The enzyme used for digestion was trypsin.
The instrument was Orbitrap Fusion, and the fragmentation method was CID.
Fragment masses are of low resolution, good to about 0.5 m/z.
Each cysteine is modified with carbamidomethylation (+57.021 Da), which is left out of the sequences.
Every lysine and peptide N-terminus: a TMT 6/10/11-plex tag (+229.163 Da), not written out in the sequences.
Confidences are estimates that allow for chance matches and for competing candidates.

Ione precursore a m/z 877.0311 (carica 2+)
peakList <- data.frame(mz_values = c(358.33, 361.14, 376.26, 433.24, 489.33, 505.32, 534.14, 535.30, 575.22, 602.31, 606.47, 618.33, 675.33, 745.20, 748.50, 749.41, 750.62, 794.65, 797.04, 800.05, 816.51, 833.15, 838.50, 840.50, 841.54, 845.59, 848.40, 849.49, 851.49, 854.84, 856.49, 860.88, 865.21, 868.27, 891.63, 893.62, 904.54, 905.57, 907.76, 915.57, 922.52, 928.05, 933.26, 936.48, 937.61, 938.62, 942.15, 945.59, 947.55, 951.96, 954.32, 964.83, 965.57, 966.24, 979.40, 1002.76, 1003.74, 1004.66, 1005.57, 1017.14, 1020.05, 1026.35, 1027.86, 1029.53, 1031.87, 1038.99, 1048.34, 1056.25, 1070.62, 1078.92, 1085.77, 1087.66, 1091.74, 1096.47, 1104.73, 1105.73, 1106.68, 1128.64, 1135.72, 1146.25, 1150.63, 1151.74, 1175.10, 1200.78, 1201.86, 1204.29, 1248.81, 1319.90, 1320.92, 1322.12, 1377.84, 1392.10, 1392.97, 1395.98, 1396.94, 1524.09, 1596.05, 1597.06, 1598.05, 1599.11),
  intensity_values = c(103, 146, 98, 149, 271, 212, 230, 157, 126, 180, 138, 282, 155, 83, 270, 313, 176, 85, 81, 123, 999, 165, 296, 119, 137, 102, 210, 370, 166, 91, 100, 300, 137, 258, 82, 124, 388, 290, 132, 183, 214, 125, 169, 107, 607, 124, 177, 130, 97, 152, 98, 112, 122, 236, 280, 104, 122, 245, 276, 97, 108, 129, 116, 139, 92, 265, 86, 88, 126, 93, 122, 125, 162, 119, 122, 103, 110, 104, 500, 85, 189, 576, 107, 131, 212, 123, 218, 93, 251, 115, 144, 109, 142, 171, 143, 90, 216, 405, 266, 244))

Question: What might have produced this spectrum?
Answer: QFLGYVPIMVK
How sure: 0.99

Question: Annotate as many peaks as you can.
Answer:
y(1) +K 376.26
y(3) +MV 606.47
y(5) +PI 816.51
y(6) +V 915.57
y(8) +GY 1135.72
y(9) +L 1248.81
y(10) +F 1395.98
b(2) +QF 505.32
b(3) +L 618.33
b(4) +G 675.33
b(5) +Y 838.50
b(6) +V 937.61
b(10) 1377.84
b(1) or y(1)-H2O 358.33
prec-H2O++ 868.27
b(6) isotope 938.62
y(10) isotope 1396.94

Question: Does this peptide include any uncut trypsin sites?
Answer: No missed sites.

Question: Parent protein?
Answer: DNA-directed RNA polymerase I subunit RPA2 (POLR1B, Q9H9Y6), residues 132 to 142.